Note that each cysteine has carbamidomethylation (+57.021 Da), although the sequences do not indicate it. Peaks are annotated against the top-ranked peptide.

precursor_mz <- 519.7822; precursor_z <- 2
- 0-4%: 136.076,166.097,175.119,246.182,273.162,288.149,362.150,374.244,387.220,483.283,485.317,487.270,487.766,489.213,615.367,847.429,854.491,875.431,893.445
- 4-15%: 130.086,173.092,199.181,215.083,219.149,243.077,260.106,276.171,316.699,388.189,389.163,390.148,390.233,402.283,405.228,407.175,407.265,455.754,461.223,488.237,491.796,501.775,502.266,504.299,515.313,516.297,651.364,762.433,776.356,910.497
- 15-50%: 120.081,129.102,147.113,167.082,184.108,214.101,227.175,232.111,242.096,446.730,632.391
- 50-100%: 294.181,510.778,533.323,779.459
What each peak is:
* 120.081 = immonium F
* 129.102 = y1-H2O
* 130.086 = y1-NH3
* 147.113 = y1
* 232.111 = a2
* 242.096 = b2-H2O
* 243.077 = b2-NH3
* 246.182 = y2
* 260.106 = b2
* 288.149 = internal MR
* 316.699 = y5++
* 387.220 = internal VMR
* 388.189 = b6-H2O++
* 389.163 = b3-H2O
* 390.148 = b3-NH3
* 390.233 = y6++
* 402.283 = y3
* 407.175 = b3
* 446.730 = b7++
* 455.754 = y7++
* 488.237 = b4-H2O
* 489.213 = b4-NH3
* 510.778 = p-H2O++
* 515.313 = y4-H2O
* 516.297 = y4-NH3
* 533.323 = y4
* 615.367 = y5-NH3
* 632.391 = y5
* 762.433 = y6-NH3
* 776.356 = b6-NH3
* 779.459 = y6
* 875.431 = b7-NH3
* 910.497 = y7
Assignment: QMFVMRVK
P(correct): 99%
Modifications: none
Share of listed intensity explained: 69%
Neutral mass: 1037.550 Da

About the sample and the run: Recorded for this sample: run type: standard. The spectra were recorded with HCD fragmentation. Material: synthetic peptides.